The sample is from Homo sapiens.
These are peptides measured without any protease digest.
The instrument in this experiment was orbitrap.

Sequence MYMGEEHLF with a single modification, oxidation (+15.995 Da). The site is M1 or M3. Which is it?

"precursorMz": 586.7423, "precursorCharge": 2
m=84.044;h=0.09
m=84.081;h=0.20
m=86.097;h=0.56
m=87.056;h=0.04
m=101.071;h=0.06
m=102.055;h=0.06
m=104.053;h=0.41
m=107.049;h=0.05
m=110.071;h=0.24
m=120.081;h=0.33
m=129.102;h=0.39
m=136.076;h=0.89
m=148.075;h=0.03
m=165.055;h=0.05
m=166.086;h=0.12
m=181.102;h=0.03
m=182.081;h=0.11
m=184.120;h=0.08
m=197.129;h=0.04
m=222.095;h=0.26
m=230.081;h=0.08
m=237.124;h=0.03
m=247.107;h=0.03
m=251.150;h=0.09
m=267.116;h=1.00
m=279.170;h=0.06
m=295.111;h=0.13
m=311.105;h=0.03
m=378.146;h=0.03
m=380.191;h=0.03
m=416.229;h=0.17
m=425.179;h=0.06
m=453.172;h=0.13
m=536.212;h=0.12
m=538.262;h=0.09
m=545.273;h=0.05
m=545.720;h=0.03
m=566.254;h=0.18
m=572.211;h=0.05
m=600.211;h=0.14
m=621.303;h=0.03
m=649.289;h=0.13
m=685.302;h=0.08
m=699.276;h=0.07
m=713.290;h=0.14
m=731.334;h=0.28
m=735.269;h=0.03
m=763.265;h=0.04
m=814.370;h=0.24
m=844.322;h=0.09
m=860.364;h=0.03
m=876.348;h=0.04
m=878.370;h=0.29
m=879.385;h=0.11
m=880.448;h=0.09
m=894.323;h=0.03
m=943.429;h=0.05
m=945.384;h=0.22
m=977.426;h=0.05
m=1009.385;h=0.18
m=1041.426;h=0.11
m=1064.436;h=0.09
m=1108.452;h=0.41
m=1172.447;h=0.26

Modification at M3 explains b2 at 295.111, y7 at 878.370 and y8 at 1041.426; modification at M1 does not. Site assignment: M3 (MYM[Oxidation]GEEHLF).

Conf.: 99%
Peaks accounted for:
- imm. E-H2O, 84.044
- imm. L/I, 86.097
- imm. E, 102.055
- imm. M, 104.053
- imm. H, 110.071
- imm. F, 120.081
- imm. Y, 136.076
- y1-H2O, 148.075
- y1, 166.086
- int(HL), 251.150
- a2, 267.116
- y2, 279.170
- b2, 295.111
- int(YM[Oxidation]), 311.105
- b3-CH4SO, 378.146
- int(EHL), 380.191
- y3, 416.229
- int(GEEH), 453.172
- y4, 545.273
- y6, 731.334
- y7-CH4SO, 814.370
- y7-H2O, 860.364
- y7, 878.370
- y8, 1041.426